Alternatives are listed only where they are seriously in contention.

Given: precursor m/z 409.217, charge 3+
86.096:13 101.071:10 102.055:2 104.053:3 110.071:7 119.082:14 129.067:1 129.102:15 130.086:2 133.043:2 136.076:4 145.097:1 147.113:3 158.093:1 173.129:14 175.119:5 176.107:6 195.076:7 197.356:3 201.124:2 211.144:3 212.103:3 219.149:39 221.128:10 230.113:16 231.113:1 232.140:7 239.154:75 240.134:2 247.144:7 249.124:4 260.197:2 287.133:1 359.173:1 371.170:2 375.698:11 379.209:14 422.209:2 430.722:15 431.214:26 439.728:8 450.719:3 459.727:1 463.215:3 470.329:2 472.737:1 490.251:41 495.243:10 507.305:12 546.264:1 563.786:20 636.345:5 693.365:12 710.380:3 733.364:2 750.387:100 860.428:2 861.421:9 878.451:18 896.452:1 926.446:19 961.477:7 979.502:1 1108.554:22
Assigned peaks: y1 = 175.12; y2 = 232.14; y3 = 379.21; y4 = 507.31; y5 = 636.35; y6 = 693.37; y7 = 750.39; y7 2+ = 375.70; y8 = 878.45; y8 2+ = 439.73; y9 = 979.50; y9 2+ = 490.25; y10 2+ = 563.79; b2 = 247.14; y1-NH3 = 158.09; y7-NH3 = 733.36; y8-H2O = 860.43; y8-NH3 = 861.42; y8-H2O 2+ = 430.72; y8-NH3 2+ = 431.21; y9-H2O = 961.48; y10-H2O = 1108.55; a2 = 219.15; TQ-H2O internal = 212.10; FT-CO internal = 221.13; TQ internal = 230.11; FT-H2O internal = 231.11; FT internal = 249.12; TQG internal = 287.13; Q immonium = 101.07; E immonium = 102.06
Leading candidate: VFTQGGEKFGR (99%)
Formula: C55H84N16O16
Calculated monoisotopic mass: 1224.6251 Da
Intensity explained: 66%
Cleavages seen: 10 of 10
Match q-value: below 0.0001
Organism: Sordaria macrospora
Observed mass: 1224.629 Da
Residues whose order the peaks leave open: none

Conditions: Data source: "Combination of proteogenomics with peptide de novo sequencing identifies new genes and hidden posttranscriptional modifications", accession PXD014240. Organism(s): Sordaria macrospora. Sample conditions: strain: R19027 (wild type); genotype: wild type; genome: PRJNA391581; material: mycelium; time: 7 days; medium: BMM liquid medium; method: trypsin digestion, pH 8. The digesting enzyme was trypsin.